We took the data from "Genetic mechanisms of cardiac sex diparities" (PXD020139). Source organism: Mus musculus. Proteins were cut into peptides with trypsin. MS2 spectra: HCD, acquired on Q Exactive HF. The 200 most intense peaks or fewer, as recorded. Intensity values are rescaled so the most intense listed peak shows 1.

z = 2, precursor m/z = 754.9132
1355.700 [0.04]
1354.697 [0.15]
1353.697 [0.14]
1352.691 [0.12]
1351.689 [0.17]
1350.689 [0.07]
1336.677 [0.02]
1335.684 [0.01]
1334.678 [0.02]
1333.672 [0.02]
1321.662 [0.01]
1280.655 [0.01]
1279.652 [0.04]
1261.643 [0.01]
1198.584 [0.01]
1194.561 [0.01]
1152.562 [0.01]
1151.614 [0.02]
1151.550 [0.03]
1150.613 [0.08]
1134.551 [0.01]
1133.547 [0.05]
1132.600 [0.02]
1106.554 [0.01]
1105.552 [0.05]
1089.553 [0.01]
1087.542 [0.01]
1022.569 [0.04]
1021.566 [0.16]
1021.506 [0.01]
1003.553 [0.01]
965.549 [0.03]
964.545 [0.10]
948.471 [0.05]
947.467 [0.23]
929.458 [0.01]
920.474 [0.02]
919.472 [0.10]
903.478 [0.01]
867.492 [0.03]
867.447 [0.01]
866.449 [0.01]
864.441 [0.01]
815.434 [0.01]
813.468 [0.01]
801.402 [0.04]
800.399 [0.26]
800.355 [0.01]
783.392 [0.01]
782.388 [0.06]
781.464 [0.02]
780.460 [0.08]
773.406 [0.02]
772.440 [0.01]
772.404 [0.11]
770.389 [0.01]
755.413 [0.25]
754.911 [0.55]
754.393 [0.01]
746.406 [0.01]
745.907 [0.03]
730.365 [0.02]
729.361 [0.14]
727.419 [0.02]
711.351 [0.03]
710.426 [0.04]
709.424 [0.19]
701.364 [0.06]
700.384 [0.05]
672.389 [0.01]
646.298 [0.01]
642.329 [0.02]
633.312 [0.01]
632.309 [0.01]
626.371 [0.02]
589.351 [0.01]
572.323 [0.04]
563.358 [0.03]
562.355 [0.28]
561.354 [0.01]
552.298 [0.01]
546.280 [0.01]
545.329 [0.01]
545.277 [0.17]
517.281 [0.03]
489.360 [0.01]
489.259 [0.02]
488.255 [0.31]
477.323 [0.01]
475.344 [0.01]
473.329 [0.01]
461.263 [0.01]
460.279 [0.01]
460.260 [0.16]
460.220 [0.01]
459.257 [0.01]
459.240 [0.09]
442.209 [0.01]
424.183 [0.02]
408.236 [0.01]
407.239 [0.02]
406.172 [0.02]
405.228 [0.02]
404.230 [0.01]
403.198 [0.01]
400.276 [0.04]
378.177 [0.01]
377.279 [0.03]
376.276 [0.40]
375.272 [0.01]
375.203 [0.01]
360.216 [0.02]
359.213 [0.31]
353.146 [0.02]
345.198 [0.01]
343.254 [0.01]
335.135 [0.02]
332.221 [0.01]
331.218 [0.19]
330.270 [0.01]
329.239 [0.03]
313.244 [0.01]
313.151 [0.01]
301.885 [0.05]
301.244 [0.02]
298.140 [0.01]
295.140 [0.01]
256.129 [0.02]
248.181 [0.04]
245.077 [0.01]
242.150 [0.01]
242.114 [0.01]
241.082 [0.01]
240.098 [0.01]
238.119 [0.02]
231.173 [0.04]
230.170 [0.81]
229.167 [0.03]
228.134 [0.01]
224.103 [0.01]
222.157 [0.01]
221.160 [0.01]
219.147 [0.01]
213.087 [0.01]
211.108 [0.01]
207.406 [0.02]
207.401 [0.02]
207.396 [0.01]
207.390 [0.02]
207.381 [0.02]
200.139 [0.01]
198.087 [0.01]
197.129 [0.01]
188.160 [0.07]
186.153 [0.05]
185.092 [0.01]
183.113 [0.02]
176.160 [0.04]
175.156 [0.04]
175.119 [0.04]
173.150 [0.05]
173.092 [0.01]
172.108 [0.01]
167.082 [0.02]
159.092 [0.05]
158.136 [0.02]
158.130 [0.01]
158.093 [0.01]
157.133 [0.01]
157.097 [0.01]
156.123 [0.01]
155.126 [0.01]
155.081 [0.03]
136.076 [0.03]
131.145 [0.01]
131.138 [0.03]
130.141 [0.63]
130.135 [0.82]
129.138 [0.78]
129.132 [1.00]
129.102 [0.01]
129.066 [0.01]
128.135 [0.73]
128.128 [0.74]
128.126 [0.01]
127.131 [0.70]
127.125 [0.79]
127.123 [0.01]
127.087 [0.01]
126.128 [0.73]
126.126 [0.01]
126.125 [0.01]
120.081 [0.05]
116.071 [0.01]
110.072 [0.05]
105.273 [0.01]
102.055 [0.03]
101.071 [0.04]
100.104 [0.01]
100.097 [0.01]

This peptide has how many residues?
Residues: 9.

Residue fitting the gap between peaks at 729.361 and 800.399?
The match is alanine (A): gap 71.038, residue mass 71.037.

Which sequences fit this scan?
(+229.16)-EEGPSAFWK(+229.16)
Certainty: very strong, 99%
Alternative assignments: none found

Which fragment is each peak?
y1 = 376.276; y2 = 562.355; y3 = 709.424; y4 = 780.460; y5 = 867.492; y6 = 964.545; y7 = 1021.566; y8 = 1150.613; b1 = 359.213; b2 = 488.255; b3 = 545.277; b4 = 642.329; b5 = 729.361; b6 = 800.399; b7 = 947.467; b8 = 1133.547; y2-17 = 545.329; y7-18 = 1003.553; y8-18 = 1132.600; b5-18 = 711.351; b6-18 = 782.388; b7-18 = 929.458; a1 = 331.218; a2 = 460.260; a3 = 517.281; a5 = 701.364; a6 = 772.404; a7 = 919.472; a8 = 1105.552; precursor-18^2+ = 745.907; precursor^2+ = 754.911; internal GP-28 = 127.087; internal GP = 155.081; internal PS-28 = 157.097; internal PS-18 = 167.082; internal PS = 185.092; internal GPS-18 = 224.103; internal PSA-18 = 238.119; internal GPS = 242.114; internal PSA = 256.129; internal GPSA = 313.151; internal PSAF = 403.198; imm. E = 102.055; imm. F = 120.081; imm. W = 159.092; whole tag = 230.170; reporter = 126.125; reporter = 126.126; reporter = 126.128; reporter = 127.123; reporter = 127.125; reporter = 127.131; reporter = 128.126; reporter = 128.128; reporter = 128.135; reporter = 129.132; reporter = 129.138; reporter = 130.135; reporter = 130.141; reporter = 131.138; reporter = 131.145; whole tag M+1 = 231.173; a1 M+1 = 332.221; b1 M+1 = 360.216; y1 M+1 = 377.279; a2 M+1 = 461.263; b2 M+1 = 489.259; b3 M+1 = 546.280; y2 M+1 = 563.358; y3 M+1 = 710.426; b5 M+1 = 730.365; precursor-18^2+ M+1 = 746.406; precursor^2+ M+1 = 755.413; a6 M+1 = 773.406; y4 M+1 = 781.464; b6-18 M+1 = 783.392; b6 M+1 = 801.402; a7 M+1 = 920.474; b7 M+1 = 948.471; y6 M+1 = 965.549; y7 M+1 = 1022.569; a8 M+1 = 1106.554; b8 M+1 = 1134.551; y8 M+1 = 1151.614

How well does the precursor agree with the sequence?
Calculated m/z 754.9111 implies an error of +2.8 ppm.

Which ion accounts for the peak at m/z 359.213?
That peak, m/z 359.213, is b1: the first residue (E), charge 1+.